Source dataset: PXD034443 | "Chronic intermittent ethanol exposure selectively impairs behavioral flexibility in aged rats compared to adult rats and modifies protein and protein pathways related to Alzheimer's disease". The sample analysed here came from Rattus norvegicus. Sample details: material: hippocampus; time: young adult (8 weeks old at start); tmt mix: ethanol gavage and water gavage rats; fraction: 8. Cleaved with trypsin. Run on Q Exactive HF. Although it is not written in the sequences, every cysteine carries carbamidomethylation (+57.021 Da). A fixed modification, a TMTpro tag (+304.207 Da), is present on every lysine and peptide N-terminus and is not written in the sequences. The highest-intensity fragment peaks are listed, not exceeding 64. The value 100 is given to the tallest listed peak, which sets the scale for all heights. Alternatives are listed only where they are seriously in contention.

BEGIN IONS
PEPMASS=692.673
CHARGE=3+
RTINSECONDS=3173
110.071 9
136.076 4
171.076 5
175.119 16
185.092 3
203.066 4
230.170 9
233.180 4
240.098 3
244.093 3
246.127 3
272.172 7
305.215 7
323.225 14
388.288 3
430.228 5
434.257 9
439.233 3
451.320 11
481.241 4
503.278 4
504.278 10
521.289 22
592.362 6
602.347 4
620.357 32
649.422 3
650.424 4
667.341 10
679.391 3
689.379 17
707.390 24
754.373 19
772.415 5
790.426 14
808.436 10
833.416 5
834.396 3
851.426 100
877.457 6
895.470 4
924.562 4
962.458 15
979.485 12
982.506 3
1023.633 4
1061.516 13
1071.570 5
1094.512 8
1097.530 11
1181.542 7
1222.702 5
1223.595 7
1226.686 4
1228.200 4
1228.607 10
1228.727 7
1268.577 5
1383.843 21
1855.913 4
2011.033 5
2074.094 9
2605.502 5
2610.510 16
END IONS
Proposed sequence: ESVSTSSDQPSYSLER [very high, 99%]
Bond coverage: 13 of 15 | Taxon: Rattus norvegicus | Precursor neutral mass: 2074.997 Da | Stretches of unproven order: S13-E15
Ions assigned: 136.076 (imm. Y), 175.119 (y1), 185.092 (PS internal), 203.066 (SD internal), 244.093 (DQ internal), 305.215 (intact tag), 434.257 (b1), 481.241 (y8-H2O++), 503.278 (b2-H2O), 504.278 (y4), 521.289 (b2), 592.362 (a3), 602.347 (b3-H2O), 620.357 (b3), 667.341 (y5), 679.391 (a4), 689.379 (b4-H2O), 707.390 (b4), 754.373 (y6), 790.426 (b5-H2O), 808.436 (b5), 833.416 (y7-H2O), 834.396 (y7-NH3), 851.426 (y7), 877.457 (b6-H2O), 895.470 (b6), 962.458 (y8-NH3), 979.485 (y8), 982.506 (b7), 1094.512 (y9), 1097.530 (b8), 1181.542 (y10), 1268.577 (y11)